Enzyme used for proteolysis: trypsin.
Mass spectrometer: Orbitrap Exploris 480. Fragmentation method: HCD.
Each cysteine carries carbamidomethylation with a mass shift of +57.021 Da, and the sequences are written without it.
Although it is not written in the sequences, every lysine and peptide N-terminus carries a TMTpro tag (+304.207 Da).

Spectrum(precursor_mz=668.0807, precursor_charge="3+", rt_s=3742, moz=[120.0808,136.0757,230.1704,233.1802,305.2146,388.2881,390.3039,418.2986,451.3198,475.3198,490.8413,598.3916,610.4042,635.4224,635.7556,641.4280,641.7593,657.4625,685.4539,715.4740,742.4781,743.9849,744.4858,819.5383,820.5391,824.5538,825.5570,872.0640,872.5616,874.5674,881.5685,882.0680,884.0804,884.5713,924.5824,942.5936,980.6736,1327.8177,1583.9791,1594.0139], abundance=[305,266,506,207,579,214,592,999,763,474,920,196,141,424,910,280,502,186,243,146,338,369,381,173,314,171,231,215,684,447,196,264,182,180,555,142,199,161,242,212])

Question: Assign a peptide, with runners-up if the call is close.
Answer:
1. IGPLGLS(+79.97)PKK 0.99

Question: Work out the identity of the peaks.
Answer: 305.2146: tag ion | 390.3039: a1 | 418.2986: b1 | 451.3198: y1 | 475.3198: b2 | 490.8413: y3^2+ | 610.4042: y6-H3PO4^2+ | 635.4224: prec-H3PO4^3+ | 635.7556: prec-H3PO4^3+ iso1 | 657.4625: a4 | 685.4539: b4 | 715.4740: y8-H3PO4^2+ | 742.4781: b5 | 743.9849: y9-H3PO4^2+ | 744.4858: y9-H3PO4^2+ iso1 | 924.5824: b7-H3PO4 | 980.6736: y3

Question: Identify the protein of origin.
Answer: Large ribosomal subunit protein uL11 (RPL12, P30050), residues 32 to 41.